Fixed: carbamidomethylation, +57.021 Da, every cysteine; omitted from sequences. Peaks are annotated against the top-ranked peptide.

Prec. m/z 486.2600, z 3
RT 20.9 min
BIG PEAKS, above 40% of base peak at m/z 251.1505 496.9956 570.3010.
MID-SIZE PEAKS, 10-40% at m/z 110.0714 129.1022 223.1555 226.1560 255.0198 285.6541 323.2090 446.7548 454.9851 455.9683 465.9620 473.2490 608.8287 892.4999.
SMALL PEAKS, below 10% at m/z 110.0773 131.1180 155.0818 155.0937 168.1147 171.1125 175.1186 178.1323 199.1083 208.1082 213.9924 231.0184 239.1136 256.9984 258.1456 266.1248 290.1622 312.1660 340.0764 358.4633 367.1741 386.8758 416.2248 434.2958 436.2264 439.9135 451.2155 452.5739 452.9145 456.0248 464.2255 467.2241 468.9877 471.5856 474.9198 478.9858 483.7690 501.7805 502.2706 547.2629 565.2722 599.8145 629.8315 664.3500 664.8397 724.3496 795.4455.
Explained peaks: {"immonium H": 110.0714, "a2": 171.1125, "y1": 175.1186, "b2": 199.1083, "y6²⁺": 285.6541, "y3-NH3": 312.1660, "internal PPK": 323.2090, "internal THQ": 367.1741, "y4": 416.2248, "y9²⁺": 446.7548, "y13³⁺": 452.5739, "internal PTHQ": 464.2255, "y5": 473.2490, "b9-H2O²⁺": 483.7690, "y10-H2O²⁺": 501.7805, "y10-NH3²⁺": 502.2706, "b5-H2O": 547.2629, "b5": 565.2722, "y6": 570.3010, "y12²⁺": 629.8315, "y8": 795.4455, "y9": 892.4999}
Proposed peptide: TPTHQPPKPGSPGR
Assignment confidence: very high
Precursor mass error: -0.1 ppm; Intensity explained: 35%; Cleavages seen: 8 of 13; Source protein: Coiled-coil domain-containing protein 97 (CCDC97, Q96F63); Position in protein: 202-215; Species: Homo sapiens; Precursor neutral mass: 1455.758 Da; Stretches of unproven order: T3-Q5, P7-K8, S11-G13

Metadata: The biological material was derived from Homo sapiens. The proteins were cleaved with trypsin. Fragmentation was done with HCD.